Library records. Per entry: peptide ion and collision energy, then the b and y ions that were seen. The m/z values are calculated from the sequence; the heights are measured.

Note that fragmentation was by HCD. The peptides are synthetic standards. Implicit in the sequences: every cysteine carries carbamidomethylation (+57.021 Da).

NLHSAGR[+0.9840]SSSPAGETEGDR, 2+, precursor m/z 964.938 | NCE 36
175.119 | 36 (y1)
228.134 | 2 (b2)
290.146 | 2 (y2)
365.193 | 67 (b3)
452.225 | 29 (b4)
476.210 | 3 (y4)
523.262 | 11 (b5)
577.258 | 23 (y5)
580.284 | 7 (b6)
706.300 | 2 (y6)
763.322 | 13 (y7)
834.359 | 15 (y8)
851.375 | 10 (y17 2+)
931.412 | 55 (y9)
1018.444 | 23 (y10)
1105.476 | 35 (y11)
1192.508 | 100 (y12)
1406.614 | 6 (y14)
1477.651 | 6 (y15)
1564.683 | 8 (y16)

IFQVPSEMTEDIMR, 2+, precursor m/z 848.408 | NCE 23
261.160 | 5 (b2)
389.218 | 46 (b3)
419.243 | 1 (y3)
488.287 | 24 (b4)
604.768 | 9 (y10 2+)
654.302 | 5 (y11 2+)
718.331 | 6 (y12 2+)
764.361 | 1 (y6)
791.866 | 3 (y13 2+)
895.401 | 3 (y7)
1111.476 | 3 (y9)
1208.529 | 100 (y10)
1307.597 | 11 (y11)
1435.656 | 3 (y12)

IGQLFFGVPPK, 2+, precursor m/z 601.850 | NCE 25
147.113 | 2 (y1)
171.113 | 4 (b2)
244.166 | 7 (y2)
299.171 | 27 (b3)
341.218 | 100 (y3)
412.255 | 6 (b4)
440.287 | 2 (y4)
497.308 | 8 (y5)
516.797 | 6 (y9 2+)
559.324 | 3 (b5)
644.377 | 16 (y6)
706.392 | 2 (b6)
763.414 | 2 (b7)
791.445 | 28 (y7)
862.482 | 16 (b8)
904.529 | 20 (y8)
959.535 | 1 (b9)
1032.588 | 3 (y9)
1089.609 | 15 (y10)

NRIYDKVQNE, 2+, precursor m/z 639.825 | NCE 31
148.060 | 7 (y1)
262.103 | 26 (y2)
384.235 | 13 (b3)
390.162 | 12 (y3)
445.248 | 26 (b7 2+)
509.277 | 42 (b8 2+)
547.299 | 23 (b4)
566.299 | 16 (b9 2+)
617.325 | 17 (y5)
662.326 | 100 (b5)
790.421 | 54 (b6)
889.489 | 52 (b7)
1017.548 | 17 (b8)

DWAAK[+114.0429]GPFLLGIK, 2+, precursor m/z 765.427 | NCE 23
147.113 | 7 (y1)
260.197 | 2 (y2)
302.114 | 20 (b2)
317.218 | 16 (y3)
373.151 | 35 (b3)
430.302 | 8 (y4)
444.188 | 22 (b4)
543.386 | 4 (y5)
543.837 | 6 (y9 2+)
579.356 | 41 (y10 2+)
614.874 | 72 (y11 2+)
635.833 | 2 (b11 2+)
686.326 | 47 (b5)
692.375 | 2 (b12 2+)
707.914 | 23 (y12 2+)
743.347 | 9 (b6)
787.508 | 20 (y7)
844.529 | 100 (y8)
987.468 | 2 (b8)
1086.667 | 33 (y9)
1100.552 | 4 (b9)
1157.704 | 26 (y10)
1213.636 | 12 (b10)
1228.741 | 12 (y11)
1270.658 | 2 (b11)
1383.742 | 7 (b12)

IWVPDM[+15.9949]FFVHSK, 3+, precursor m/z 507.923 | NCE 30
147.113 | 4 (y1)
234.145 | 10 (y2)
300.171 | 40 (b2)
371.204 | 13 (y3)
399.239 | 5 (b3)
456.226 | 2 (y7 2+)
470.272 | 8 (y4)
513.739 | 5 (y8 2+)
562.266 | 100 (y9 2+)
611.319 | 1 (b5)
611.800 | 30 (y10 2+)
617.341 | 10 (y5)
764.409 | 12 (y6)
911.444 | 7 (y7)
1026.471 | 9 (y8)
1123.524 | 17 (y9)

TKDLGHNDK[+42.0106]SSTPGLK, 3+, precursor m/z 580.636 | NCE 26
147.113 | 4 (y1)
230.150 | 11 (b2)
326.674 | 1 (b6 2+)
345.177 | 4 (b3)
383.696 | 2 (b7 2+)
414.271 | 8 (y4)
430.248 | 2 (y8 2+)
441.209 | 5 (b8 2+)
458.261 | 2 (b4)
487.761 | 1 (y9 2+)
515.319 | 1 (y5)
526.262 | 9 (b9 2+)
544.783 | 2 (y10 2+)
569.778 | 4 (b10 2+)
602.351 | 6 (y6)
613.312 | 6 (y11 2+)
641.823 | 12 (y12 2+)
663.818 | 2 (b12 2+)
689.383 | 13 (y7)
698.365 | 14 (y13 2+)
740.855 | 3 (b14 2+)
755.878 | 100 (y14 2+)
797.397 | 3 (b15 2+)
819.926 | 3 (y15 2+)
859.488 | 5 (y8)
881.411 | 2 (b8)
974.515 | 3 (y9)
1088.558 | 3 (y10)

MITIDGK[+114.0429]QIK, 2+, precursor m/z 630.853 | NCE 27
147.113 | 7 (y1)
245.132 | 33 (b2)
260.197 | 3 (y2)
346.180 | 22 (b3)
388.255 | 3 (y3)
401.725 | 1 (y6 2+)
458.267 | 3 (y7 2+)
459.264 | 2 (b4)
508.790 | 25 (y8 2+)
565.332 | 7 (y9 2+)
574.291 | 3 (b5)
630.393 | 19 (y4)
687.415 | 24 (y5)
802.442 | 63 (y6)
873.450 | 2 (b7)
915.526 | 29 (y7)
1001.508 | 2 (b8)
1016.573 | 100 (y8)
1114.593 | 3 (b9)
1129.658 | 5 (y9)